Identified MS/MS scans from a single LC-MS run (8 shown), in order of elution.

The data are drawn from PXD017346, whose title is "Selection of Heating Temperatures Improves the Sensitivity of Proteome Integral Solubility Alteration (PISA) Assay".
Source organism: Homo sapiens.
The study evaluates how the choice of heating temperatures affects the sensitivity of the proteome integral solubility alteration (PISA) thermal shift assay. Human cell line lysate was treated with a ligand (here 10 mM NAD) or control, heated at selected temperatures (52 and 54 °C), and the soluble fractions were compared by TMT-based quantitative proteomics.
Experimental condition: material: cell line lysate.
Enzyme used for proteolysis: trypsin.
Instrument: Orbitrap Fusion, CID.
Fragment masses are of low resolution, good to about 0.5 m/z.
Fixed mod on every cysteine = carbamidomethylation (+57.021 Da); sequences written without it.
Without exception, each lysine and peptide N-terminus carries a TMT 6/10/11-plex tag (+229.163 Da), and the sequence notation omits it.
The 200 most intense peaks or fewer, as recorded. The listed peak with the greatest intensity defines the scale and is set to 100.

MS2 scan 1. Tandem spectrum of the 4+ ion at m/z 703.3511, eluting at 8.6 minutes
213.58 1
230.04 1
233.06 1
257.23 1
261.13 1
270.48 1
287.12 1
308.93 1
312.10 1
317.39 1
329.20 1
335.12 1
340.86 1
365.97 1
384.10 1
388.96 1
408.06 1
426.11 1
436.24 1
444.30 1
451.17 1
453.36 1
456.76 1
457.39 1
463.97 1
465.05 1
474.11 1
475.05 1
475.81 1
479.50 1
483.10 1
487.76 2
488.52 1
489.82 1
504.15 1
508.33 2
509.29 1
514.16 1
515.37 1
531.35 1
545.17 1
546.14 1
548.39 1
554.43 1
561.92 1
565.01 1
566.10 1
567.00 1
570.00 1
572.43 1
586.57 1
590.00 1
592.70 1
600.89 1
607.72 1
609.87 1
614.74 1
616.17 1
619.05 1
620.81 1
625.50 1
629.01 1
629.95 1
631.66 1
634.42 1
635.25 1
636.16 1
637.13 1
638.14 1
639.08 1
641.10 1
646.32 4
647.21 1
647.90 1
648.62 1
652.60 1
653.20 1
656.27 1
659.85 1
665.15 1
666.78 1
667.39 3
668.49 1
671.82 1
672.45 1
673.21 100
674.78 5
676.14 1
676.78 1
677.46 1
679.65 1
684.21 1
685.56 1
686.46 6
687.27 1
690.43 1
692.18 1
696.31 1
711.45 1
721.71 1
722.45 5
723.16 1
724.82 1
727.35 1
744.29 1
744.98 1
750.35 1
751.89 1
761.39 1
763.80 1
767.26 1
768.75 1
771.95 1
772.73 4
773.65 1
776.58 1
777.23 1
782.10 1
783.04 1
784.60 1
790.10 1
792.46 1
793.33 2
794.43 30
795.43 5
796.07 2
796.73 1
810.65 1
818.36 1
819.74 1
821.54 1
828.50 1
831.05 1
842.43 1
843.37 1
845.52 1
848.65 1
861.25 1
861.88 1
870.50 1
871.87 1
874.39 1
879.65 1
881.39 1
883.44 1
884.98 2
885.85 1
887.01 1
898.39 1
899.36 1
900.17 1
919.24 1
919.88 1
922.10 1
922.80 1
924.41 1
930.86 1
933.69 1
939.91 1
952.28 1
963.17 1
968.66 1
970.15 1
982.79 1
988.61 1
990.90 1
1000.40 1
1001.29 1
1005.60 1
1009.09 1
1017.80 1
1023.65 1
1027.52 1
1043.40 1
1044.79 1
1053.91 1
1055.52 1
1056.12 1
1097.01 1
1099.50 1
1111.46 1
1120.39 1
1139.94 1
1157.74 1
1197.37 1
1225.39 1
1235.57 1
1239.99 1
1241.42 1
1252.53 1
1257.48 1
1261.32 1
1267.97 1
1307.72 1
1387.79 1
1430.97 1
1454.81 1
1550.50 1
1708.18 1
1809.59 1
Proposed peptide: GPPPTDPYGRPPPYDRGDYGPPGR - very likely, 90%
Formula: C124[13C]4H185N34[15N]O37 | Calculated monoisotopic mass: 2809.3775 Da | Explained intensity: 71% | Taxon: Homo sapiens | Observed mass: 2809.375 Da | Order not fixed by the main ion series: G1-D6, P7-R10, P11-D18, Y19-G20, P21-R24
Peak assignments: y6 = 646.32, y14++ = 772.73, y18+++ = 673.21, b6 = 794.43, b20+++ = 796.07, y6 iso1 = 647.21, b6 iso1 = 795.43

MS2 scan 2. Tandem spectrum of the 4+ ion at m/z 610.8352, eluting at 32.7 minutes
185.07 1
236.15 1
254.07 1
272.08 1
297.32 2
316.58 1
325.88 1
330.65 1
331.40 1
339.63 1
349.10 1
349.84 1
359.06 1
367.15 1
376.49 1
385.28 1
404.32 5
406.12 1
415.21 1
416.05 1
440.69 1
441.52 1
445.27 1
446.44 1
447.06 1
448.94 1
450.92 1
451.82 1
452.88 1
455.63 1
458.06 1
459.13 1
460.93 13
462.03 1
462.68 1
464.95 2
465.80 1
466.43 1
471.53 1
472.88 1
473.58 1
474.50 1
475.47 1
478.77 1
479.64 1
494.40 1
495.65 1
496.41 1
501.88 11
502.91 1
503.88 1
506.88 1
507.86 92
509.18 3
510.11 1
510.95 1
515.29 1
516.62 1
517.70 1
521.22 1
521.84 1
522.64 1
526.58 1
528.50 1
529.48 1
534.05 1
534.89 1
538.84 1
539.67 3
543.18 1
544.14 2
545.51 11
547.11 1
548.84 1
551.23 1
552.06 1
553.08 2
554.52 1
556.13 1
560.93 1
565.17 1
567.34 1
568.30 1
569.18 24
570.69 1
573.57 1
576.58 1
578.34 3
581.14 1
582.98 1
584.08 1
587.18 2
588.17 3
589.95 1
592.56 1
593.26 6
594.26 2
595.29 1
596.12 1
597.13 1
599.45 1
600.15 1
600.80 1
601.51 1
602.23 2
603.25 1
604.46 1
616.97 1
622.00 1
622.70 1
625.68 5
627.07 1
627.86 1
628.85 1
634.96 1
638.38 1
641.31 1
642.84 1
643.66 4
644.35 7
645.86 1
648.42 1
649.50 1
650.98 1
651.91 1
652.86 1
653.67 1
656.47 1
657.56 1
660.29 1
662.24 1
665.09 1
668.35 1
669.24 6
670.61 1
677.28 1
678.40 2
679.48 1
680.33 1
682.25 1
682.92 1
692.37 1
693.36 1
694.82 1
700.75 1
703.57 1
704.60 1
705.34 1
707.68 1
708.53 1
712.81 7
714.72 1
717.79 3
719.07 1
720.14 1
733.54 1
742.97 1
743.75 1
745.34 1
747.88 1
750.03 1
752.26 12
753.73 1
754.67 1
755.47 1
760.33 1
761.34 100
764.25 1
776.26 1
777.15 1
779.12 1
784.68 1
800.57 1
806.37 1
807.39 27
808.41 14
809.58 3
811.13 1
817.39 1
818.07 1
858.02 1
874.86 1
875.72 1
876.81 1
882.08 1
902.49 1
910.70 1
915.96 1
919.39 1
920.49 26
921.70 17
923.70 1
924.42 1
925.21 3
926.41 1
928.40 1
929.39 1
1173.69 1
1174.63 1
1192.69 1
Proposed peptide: LDGYELPSSLPPHLVPPSHR - near certain, 99%
Formula: C109[13C]4H175N28[15N]O31 | Calculated monoisotopic mass: 2439.3113 Da | Explained intensity: 76% | Taxon: Homo sapiens | Observed mass: 2439.312 Da | Order not fixed by the main ion series: L1-Y4, P11-V15, P16-R20
Peak assignments: y5 = 593.26, y5++ = 297.32, y10++ = 569.18, y11++ = 625.68, y12++ = 669.24, y13++ = 712.81, y14++ = 761.34, y14+++ = 507.86, y15+++ = 545.51, b4 = 678.40, b5 = 807.39, b5++ = 404.32, b6 = 920.49, b6++ = 460.93, y14-H2O+++ = 501.88, y14-H2O++ or y14-NH3++ = 752.26, y5 iso1 = 594.26, b4 iso1 = 679.48, b5 iso1 = 808.41

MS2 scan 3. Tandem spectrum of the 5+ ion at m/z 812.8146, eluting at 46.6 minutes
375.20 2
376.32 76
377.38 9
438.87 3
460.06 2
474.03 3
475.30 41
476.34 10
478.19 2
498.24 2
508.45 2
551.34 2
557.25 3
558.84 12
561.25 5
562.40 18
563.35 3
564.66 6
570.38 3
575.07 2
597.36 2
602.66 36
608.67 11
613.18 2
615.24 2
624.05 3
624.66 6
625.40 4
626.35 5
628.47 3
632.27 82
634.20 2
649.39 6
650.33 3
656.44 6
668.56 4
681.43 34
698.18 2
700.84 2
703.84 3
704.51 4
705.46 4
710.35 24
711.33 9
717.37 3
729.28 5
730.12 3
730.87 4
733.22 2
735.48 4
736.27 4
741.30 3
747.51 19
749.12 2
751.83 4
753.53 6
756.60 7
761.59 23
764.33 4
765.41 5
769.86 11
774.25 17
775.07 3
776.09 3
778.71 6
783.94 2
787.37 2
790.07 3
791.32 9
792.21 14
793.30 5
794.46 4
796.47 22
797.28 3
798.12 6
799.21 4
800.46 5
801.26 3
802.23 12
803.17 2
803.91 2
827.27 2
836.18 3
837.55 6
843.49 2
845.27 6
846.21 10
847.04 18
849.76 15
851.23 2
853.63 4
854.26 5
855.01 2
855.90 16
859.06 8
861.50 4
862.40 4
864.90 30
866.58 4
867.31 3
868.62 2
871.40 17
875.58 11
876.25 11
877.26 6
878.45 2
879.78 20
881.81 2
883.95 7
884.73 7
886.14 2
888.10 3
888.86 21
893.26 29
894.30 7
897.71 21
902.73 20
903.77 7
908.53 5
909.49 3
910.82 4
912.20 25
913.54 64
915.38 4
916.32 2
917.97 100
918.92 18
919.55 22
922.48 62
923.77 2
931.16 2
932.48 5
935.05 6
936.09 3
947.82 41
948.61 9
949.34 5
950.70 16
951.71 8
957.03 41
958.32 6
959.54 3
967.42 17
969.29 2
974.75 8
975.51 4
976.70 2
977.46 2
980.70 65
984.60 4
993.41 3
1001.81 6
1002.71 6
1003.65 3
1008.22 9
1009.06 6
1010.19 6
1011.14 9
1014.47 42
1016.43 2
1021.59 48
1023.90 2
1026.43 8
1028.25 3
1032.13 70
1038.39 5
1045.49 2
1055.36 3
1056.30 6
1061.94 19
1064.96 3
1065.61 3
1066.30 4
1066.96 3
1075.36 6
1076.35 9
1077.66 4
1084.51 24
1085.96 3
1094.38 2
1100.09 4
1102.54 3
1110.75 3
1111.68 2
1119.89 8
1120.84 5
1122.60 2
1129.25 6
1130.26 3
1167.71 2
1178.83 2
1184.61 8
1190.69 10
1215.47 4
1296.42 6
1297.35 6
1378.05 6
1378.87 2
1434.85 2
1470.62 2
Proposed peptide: TNVANFPGHSGPITSIAFSENGYYLATAADDSSVK - near certain, 99%
Formula: C175[13C]8H277N43[15N]2O59 | Calculated monoisotopic mass: 4059.0267 Da | Explained intensity: 20% | Taxon: Homo sapiens | Observed mass: 4059.037 Da | Order not fixed by the main ion series: T1-I13, T14-I16, F18-E20, N21-A26, A29-D31
Peak assignments: y1 = 376.32, y2 = 475.30, y3 = 562.40, y4 = 649.39, y7 = 950.70, y8 = 1021.59, y9 = 1122.60, y15++ = 902.73, y18++ = 1084.51, y19++ = 1119.89, b13++ = 761.59, b16++ = 912.20, b17++ = 947.82, y5-NH3 = 747.51, y1 iso1 = 377.38, y2 iso1 = 476.34, y3 iso1 = 563.35, y4 iso1 = 650.33, y7 iso1 = 951.71

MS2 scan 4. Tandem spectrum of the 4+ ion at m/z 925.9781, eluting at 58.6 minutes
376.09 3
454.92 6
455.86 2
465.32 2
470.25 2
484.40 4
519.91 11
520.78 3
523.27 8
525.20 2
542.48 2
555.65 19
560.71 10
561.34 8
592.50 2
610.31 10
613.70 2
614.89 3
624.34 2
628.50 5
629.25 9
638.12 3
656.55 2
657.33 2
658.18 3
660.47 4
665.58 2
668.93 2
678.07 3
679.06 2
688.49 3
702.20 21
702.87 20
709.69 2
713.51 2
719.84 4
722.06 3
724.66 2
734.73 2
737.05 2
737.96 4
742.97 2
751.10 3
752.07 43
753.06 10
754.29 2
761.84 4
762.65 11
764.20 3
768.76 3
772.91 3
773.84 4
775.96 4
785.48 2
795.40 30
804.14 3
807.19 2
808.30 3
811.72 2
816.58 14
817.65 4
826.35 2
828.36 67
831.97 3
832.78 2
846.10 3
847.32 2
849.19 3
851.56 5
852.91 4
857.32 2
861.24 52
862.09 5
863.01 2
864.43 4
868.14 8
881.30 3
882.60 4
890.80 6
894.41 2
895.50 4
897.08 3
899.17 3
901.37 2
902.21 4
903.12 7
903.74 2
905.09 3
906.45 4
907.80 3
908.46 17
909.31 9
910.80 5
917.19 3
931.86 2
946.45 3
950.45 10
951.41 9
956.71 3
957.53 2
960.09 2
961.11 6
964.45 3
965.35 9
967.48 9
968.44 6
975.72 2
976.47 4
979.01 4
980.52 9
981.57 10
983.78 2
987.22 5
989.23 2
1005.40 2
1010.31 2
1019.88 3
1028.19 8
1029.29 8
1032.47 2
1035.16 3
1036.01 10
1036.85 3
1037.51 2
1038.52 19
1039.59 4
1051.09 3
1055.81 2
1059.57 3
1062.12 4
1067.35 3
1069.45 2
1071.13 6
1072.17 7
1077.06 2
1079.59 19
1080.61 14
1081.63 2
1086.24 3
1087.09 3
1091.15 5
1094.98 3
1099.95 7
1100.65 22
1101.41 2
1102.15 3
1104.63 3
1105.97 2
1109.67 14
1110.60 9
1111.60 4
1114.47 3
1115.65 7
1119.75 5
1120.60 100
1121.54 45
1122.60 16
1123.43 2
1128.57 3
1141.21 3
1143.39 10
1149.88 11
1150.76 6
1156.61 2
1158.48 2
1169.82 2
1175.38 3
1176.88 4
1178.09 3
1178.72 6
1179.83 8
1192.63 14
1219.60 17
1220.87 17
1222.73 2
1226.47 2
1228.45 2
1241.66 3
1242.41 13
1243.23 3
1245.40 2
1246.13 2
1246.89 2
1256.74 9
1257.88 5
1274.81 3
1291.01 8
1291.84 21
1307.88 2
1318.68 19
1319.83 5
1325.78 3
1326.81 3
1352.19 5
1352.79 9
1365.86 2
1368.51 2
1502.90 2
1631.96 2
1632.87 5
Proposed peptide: ALQDPNVAAFM(+15.99)VEPIQGEAGVVVPDPGYLM(+15.99)GVR - very likely, 85%
Formula: C162[13C]4H263N40[15N]O50S2 | Calculated monoisotopic mass: 3699.8843 Da | Explained intensity: 30% | Taxon: Homo sapiens | Observed mass: 3699.883 Da | Order not fixed by the main ion series: A1-V7, P14-V21, P24-D25, P26-R33
Peak assignments: y8 = 908.46, y10 = 1120.60, y10++ = 560.71, y11 = 1219.60, y11++ = 610.31, y12 = 1318.68, y20++ = 1036.01, y22++ = 1149.88, b7 = 967.48, b8 = 1038.52, b8++ = 519.91, b9 = 1109.67, b10 = 1256.74, b12++ = 752.07, b13++ = 816.58, b7-NH3 = 950.45, y8 iso1 = 909.31, b7 iso1 = 968.44, b8 iso1 = 1039.59, b9 iso1 = 1110.60, y10 iso1 = 1121.54, b10 iso1 = 1257.88, y12 iso1 = 1319.83

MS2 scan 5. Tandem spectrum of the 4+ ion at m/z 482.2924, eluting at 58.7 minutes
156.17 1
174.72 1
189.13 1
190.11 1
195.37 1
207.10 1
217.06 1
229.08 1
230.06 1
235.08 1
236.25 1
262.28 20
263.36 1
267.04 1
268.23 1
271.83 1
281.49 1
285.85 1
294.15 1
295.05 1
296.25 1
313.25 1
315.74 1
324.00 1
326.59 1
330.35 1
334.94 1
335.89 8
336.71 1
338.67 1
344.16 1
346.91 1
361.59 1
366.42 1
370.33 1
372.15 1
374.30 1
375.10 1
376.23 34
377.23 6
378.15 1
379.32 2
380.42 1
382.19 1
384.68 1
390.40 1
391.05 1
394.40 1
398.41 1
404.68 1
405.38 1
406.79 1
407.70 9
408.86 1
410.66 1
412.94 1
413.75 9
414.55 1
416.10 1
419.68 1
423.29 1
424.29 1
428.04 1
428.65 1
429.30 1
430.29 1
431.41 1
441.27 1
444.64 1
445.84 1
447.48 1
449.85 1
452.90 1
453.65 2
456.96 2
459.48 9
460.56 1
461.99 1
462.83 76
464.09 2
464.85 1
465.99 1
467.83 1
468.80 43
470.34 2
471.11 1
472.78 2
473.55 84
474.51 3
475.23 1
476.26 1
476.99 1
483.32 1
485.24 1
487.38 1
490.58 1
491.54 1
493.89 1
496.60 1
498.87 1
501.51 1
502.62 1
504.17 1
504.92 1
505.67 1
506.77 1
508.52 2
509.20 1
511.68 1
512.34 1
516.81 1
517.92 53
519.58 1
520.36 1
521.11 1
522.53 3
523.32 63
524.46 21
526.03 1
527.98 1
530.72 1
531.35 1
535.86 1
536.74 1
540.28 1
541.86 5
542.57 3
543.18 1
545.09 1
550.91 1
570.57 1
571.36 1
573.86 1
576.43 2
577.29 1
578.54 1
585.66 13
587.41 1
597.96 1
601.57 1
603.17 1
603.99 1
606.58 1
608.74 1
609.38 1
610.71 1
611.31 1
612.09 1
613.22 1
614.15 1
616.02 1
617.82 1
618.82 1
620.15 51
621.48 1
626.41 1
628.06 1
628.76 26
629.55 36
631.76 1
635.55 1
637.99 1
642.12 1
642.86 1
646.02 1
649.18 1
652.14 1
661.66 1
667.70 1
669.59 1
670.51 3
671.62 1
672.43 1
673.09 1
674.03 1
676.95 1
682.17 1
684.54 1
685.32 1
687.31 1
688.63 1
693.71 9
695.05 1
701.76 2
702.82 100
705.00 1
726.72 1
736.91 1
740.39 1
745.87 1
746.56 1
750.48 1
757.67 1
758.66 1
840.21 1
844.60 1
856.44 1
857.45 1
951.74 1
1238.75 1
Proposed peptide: REDLLIISSFFK - very likely, 90%
Formula: C85[13C]8H150N18[15N]2O23 | Calculated monoisotopic mass: 1925.1392 Da | Explained intensity: 42% | Taxon: Homo sapiens | Observed mass: 1925.140 Da | Order not fixed by the main ion series: R1-I7
Peak assignments: y1 = 376.23, y2 = 523.32, y2++ = 262.28, y3 = 670.51, y3++ = 335.89, y4++ = 379.32, b7++ = 541.86, b8++ = 585.66, b9++ = 628.76, b10++ = 702.82, y6-H2O++ = 470.34, b8-H2O++ = 576.43, b10-H2O++ = 693.71, y1 iso1 = 377.23, y2 iso1 = 524.46, y3 iso1 = 671.62

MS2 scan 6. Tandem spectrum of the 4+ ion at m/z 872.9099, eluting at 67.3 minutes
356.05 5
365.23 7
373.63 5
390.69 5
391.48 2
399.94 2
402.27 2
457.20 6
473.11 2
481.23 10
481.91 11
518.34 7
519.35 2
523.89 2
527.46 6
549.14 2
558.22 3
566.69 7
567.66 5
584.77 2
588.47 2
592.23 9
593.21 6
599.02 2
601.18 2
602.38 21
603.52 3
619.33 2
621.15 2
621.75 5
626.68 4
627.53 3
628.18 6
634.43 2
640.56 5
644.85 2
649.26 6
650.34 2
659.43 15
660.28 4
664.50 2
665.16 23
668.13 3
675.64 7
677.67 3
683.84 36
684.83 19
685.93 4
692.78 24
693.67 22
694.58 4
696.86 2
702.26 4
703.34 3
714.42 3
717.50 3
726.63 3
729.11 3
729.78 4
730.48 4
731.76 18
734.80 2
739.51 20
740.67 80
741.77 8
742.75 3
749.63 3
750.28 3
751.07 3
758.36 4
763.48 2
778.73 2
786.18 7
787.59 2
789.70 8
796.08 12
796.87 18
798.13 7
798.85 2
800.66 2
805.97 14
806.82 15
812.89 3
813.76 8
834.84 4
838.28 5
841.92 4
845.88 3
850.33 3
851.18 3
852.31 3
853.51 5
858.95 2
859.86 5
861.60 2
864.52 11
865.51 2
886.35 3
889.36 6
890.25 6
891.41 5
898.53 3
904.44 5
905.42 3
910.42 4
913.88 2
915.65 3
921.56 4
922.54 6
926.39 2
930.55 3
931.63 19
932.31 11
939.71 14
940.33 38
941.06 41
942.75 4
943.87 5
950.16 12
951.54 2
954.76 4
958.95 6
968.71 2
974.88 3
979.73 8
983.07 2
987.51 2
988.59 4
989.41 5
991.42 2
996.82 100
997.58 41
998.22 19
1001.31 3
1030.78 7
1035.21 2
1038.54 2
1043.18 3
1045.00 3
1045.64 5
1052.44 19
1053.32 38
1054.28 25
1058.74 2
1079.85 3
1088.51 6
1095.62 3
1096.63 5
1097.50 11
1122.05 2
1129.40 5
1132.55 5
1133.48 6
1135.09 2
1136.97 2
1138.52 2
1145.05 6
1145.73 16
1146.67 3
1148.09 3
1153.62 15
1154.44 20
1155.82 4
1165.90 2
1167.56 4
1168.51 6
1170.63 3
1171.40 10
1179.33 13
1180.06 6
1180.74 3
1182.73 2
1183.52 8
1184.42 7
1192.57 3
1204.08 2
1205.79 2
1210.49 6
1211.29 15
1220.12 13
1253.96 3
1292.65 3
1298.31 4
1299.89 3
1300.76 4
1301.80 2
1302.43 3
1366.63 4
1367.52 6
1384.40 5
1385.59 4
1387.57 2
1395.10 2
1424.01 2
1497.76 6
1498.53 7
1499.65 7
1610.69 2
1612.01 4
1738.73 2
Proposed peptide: NLGNTCYMNSILQCLCNAPHLADYFNR - near certain, 98%
Formula: C146[13C]4H231N42[15N]O45S4 | Calculated monoisotopic mass: 3487.6097 Da | Explained intensity: 31% | Taxon: Homo sapiens | Observed mass: 3487.610 Da | Order not fixed by the main ion series: N1-L2, G3-C6, Q13-C14, P19-H20, L21-A22, D23-R27
Peak assignments: y5 = 714.42, y7 = 898.53, y9 = 1132.55, y10++ = 602.38, y11++ = 659.43, y12++ = 739.51, y13++ = 796.08, y15++ = 940.33, y16++ = 996.82, y17++ = 1053.32, y18+++ = 731.76, y19++ = 1153.62, b2 = 457.20, b6 = 889.36, b7 = 1052.44, b8 = 1183.52, b8++ = 592.23, b10++ = 692.78, b11 = 1497.76, b12 = 1610.69, b12++ = 805.97, b14++ = 950.16, b18++ = 1179.33, b14-H2O++ = 941.06, b8 iso1 = 1184.42

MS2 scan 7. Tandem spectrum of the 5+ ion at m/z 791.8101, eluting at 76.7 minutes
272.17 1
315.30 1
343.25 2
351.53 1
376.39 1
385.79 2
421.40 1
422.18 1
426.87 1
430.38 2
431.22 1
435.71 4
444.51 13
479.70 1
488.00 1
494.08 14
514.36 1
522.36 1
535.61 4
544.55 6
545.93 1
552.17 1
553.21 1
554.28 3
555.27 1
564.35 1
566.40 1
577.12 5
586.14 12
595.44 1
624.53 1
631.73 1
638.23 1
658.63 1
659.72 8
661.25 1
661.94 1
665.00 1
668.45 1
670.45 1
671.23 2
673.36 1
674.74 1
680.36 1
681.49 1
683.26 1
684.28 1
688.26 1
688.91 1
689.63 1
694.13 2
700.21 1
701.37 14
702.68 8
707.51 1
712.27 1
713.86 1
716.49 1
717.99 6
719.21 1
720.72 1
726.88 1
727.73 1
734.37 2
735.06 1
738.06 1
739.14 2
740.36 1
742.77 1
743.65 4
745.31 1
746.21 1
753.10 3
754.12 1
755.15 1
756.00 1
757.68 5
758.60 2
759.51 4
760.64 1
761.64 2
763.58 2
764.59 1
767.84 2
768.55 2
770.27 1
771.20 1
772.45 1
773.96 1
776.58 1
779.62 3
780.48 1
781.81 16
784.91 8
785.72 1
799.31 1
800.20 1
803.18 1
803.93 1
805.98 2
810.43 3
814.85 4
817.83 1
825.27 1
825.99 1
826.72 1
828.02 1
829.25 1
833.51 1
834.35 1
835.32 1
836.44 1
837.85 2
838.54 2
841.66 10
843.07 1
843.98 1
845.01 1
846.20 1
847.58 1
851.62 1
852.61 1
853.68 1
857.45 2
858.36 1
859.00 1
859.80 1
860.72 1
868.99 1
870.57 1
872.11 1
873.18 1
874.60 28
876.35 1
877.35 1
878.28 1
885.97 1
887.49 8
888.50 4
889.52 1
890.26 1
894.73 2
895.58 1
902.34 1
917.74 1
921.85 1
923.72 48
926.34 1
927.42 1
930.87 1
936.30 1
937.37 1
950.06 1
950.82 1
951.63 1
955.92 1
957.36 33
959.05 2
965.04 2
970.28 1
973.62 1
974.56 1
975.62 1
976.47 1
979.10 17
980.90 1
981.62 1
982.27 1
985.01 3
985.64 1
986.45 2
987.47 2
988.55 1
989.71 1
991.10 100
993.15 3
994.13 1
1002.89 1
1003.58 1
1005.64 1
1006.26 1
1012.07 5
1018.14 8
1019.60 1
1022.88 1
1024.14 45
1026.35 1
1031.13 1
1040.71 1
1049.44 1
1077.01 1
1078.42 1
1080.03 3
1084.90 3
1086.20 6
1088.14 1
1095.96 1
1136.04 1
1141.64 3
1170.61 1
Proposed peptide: IPNFWVTTFVNHPQVSALLGEEDEEALHYLTR - very likely, 90%
Formula: C179[13C]4H273N44[15N]O53 | Calculated monoisotopic mass: 3954.0155 Da | Explained intensity: 18% | Taxon: Homo sapiens | Observed mass: 3954.014 Da | Order not fixed by the main ion series: I1-N3, T7-F9, V10-L19, G20-R32
Peak assignments: y13++ = 781.81, y23+++ = 874.60, b3 = 554.28, b4 = 701.37, b5 = 887.49, b5++ = 444.51, b6 = 986.45, b6++ = 494.08, b3 iso1 = 555.27, b5 iso1 = 888.50, b6 iso1 = 987.47

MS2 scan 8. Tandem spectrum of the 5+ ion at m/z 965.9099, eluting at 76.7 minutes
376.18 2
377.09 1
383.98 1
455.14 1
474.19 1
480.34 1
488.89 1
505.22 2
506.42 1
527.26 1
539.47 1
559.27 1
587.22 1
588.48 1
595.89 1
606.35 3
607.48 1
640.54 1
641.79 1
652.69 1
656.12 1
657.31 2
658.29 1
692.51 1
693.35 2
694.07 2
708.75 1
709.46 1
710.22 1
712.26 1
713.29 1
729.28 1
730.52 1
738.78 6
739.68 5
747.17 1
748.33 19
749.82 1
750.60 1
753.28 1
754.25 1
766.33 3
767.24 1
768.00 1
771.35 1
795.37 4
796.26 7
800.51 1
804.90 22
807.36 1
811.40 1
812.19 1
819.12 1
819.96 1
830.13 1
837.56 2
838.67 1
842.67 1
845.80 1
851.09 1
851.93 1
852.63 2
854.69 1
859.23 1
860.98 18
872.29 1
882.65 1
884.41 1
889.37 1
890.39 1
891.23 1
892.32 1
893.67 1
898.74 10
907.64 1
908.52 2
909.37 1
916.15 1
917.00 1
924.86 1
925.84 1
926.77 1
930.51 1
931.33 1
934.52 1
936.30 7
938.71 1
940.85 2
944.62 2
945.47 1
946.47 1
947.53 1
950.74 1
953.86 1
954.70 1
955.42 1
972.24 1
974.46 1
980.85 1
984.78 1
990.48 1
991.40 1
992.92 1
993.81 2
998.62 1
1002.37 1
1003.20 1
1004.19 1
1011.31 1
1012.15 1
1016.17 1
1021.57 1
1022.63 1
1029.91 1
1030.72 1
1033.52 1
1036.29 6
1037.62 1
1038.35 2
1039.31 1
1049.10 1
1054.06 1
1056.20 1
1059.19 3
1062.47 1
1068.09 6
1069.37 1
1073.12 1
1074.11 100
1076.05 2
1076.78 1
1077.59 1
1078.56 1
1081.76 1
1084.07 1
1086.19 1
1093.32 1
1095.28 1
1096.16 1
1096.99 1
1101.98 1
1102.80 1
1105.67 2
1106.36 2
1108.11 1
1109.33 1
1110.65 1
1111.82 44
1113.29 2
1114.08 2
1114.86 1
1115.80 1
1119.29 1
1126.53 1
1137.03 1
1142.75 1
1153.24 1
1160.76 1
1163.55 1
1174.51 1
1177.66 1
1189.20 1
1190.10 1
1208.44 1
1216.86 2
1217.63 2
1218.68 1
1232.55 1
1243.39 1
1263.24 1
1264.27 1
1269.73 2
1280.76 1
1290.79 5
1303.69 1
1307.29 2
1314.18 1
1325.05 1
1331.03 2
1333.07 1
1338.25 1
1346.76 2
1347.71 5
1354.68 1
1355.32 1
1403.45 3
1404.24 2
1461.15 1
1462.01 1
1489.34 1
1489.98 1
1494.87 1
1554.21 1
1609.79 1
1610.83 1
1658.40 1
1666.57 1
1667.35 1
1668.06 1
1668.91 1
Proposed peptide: SYPGSQLDILIDQGKDDQFLLDGQLLPDNFIAACTEK - very likely, 90%
Formula: C207[13C]12H345N48[15N]3O68S | Calculated monoisotopic mass: 4824.5140 Da | Explained intensity: 20% | Taxon: Homo sapiens | Observed mass: 4824.513 Da | Order not fixed by the main ion series: S1-Q18, F19-L21, D22-Q24, L26-I31
Peak assignments: y1 = 376.18, y2 = 505.22, y3 = 606.35, y4 = 766.33, y5 = 837.56, y6 = 908.52, y12++ = 804.90, y13++ = 860.98, b18++ = 1216.86, b21++ = 1403.45, a5 = 693.35, y4-H2O or y11++ = 748.33, y1 iso1 = 377.09, y2 iso1 = 506.42, y3 iso1 = 607.48, y4 iso1 = 767.24, y5 iso1 = 838.67, y6 iso1 = 909.37